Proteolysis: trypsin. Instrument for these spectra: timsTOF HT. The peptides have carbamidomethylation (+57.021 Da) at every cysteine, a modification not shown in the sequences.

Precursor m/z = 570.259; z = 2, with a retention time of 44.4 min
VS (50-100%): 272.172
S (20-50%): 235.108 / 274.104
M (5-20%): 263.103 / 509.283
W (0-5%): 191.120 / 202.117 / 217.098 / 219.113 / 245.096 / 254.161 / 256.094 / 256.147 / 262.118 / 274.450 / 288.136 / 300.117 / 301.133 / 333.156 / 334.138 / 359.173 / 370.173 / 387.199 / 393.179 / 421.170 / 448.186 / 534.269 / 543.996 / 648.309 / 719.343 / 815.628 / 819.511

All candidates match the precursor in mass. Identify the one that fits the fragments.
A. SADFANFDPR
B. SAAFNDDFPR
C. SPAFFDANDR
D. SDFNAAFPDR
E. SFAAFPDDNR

A
Matched ions (b and y): 7 for A, 2 for B, 0 for C, 2 for D and 1 for E.

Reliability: high
Fragment annotation: internal FA-CO 191.12, internal FA 219.11, internal DF-CO 235.11, y2-H2O 254.16, b3-H2O 256.09, internal NF 262.12, internal DF 263.10, y2 272.17, b3 274.10, internal FAN 333.16, internal ADF 334.14, y3-NH3 370.17, y3 387.20, a4 393.18, b4 421.17, internal DFAN 448.19, y4 534.27, y5 648.31, y6 719.34